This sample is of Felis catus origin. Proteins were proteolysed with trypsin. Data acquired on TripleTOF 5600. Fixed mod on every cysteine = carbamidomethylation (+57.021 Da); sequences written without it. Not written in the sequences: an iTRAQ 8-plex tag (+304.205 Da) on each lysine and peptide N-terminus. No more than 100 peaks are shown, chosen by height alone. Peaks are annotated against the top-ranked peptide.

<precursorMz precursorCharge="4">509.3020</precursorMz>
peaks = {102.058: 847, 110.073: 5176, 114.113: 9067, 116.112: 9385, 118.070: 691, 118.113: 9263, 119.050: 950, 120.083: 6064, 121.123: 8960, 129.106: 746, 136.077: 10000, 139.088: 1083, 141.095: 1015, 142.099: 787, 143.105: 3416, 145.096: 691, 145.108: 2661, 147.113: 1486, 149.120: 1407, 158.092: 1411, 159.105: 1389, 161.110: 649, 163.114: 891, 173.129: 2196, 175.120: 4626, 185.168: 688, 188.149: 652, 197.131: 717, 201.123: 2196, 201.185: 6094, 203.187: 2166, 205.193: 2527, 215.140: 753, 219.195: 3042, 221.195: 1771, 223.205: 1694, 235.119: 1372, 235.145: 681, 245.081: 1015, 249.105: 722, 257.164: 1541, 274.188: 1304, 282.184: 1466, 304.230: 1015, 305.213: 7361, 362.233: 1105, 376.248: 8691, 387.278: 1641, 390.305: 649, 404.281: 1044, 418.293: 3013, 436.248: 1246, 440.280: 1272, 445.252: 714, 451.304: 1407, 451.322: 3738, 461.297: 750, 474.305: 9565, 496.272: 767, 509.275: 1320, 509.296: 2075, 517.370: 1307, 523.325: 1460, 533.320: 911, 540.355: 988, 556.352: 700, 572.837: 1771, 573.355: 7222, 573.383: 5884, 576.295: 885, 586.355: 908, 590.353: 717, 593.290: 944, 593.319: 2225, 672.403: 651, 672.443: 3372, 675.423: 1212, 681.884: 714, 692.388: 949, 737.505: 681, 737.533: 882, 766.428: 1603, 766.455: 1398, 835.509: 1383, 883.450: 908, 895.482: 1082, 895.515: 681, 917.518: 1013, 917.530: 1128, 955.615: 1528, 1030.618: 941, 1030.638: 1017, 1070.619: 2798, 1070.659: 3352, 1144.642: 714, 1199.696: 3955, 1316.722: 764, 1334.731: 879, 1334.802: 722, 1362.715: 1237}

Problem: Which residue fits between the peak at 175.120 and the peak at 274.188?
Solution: They sit 99.068 apart, and that matches valine (V) (residue mass 99.068).

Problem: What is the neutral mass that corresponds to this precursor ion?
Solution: 2033.179 Da, calculated as (m/z − 1.00728) × 4.

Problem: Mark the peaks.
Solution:
  175.120 y1 +R
  274.188 y2 +V
  387.278 y3 +L
  474.305 y4 +S
  573.383 y5 +V
  672.443 y6 +V
  835.509 y7 +Y
  376.248 b1 +A
  523.325 b2 +F
  955.615 b3 +K
  1070.659 b4 +D
  1199.696 b5 +E
  681.884 b6++ +Y
  158.092 y1-NH3
  257.164 y2-NH3
  556.352 y5-NH3
  136.077 immonium Y
  305.213 tag ion
  114.113 tag reporter
  116.112 tag reporter
  118.113 tag reporter
  121.123 tag reporter

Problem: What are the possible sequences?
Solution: AFKDEYVVSLVR (0.99)

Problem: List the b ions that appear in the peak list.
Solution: b1, b2, b3, b4, b5 and b6.

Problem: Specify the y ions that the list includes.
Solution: y1, y2, y3, y4, y5, y6 and y7.